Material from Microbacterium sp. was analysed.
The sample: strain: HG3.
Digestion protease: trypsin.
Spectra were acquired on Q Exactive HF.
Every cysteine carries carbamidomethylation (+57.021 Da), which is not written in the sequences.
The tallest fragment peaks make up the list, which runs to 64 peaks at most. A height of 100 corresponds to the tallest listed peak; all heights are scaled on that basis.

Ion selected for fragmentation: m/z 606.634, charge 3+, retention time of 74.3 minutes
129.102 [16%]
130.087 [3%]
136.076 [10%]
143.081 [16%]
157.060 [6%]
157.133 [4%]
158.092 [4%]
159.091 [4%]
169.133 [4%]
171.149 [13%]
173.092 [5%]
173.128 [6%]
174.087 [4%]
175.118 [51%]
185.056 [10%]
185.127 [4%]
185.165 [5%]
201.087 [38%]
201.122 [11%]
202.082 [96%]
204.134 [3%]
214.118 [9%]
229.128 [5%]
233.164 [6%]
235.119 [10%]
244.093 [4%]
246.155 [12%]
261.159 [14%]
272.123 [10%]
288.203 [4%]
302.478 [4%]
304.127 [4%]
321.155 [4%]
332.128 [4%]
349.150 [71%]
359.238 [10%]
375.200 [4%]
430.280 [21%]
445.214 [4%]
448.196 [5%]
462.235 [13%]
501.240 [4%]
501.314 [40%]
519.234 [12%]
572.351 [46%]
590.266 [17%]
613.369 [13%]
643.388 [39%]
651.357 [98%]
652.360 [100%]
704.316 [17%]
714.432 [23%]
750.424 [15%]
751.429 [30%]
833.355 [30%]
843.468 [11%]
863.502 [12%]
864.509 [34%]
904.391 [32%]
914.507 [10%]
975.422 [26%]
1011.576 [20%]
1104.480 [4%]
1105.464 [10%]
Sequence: [-17.0265]-QAQHAANEAAEAAAAALAR
Probability correct: 0.99
Alternatives: none
Modifications: cyclisation to pyroglutamate on the N-terminus
Chemical formula: C75H120N26O27
Theoretical neutral mass: 1816.8816 Da
Matched intensity: 37%
Bond coverage: 15 of 18
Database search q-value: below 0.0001
Peak identities:
129.102 [16%] = ?
130.087 [3%] = ?
136.076 [10%] = ?
143.081 [16%] = ?
157.060 [6%] = ?
157.133 [4%] = ?
158.092 [4%] = y1-NH3
159.091 [4%] = ?
169.133 [4%] = ?
171.149 [13%] = ?
173.092 [5%] = ?
173.128 [6%] = ?
174.087 [4%] = ?
175.118 [51%] = y1
185.056 [10%] = ?
185.127 [4%] = ?
185.165 [5%] = ?
201.087 [38%] = ?
201.122 [11%] = ?
202.082 [96%] = ?
204.134 [3%] = ?
214.118 [9%] = int AAA
229.128 [5%] = y2-NH3
233.164 [6%] = ?
235.119 [10%] = ?
244.093 [4%] = ?
246.155 [12%] = y2
261.159 [14%] = ?
272.123 [10%] = int EAA
288.203 [4%] = ?
302.478 [4%] = ?
304.127 [4%] = ?
321.155 [4%] = ?
332.128 [4%] = ?
349.150 [71%] = ?
359.238 [10%] = y3
375.200 [4%] = ?
430.280 [21%] = y4
445.214 [4%] = ?
448.196 [5%] = b4
462.235 [13%] = ?
501.240 [4%] = ?
501.314 [40%] = y5
519.234 [12%] = b5
572.351 [46%] = y6
590.266 [17%] = b6
613.369 [13%] = ?
643.388 [39%] = y7
651.357 [98%] = ?
652.360 [100%] = ?
704.316 [17%] = b7
714.432 [23%] = y8
750.424 [15%] = ?
751.429 [30%] = ?
833.355 [30%] = b8
843.468 [11%] = y9
863.502 [12%] = ?
864.509 [34%] = ?
904.391 [32%] = b9
914.507 [10%] = y10
975.422 [26%] = b10
1011.576 [20%] = ?
1104.480 [4%] = b11
1105.464 [10%] = ?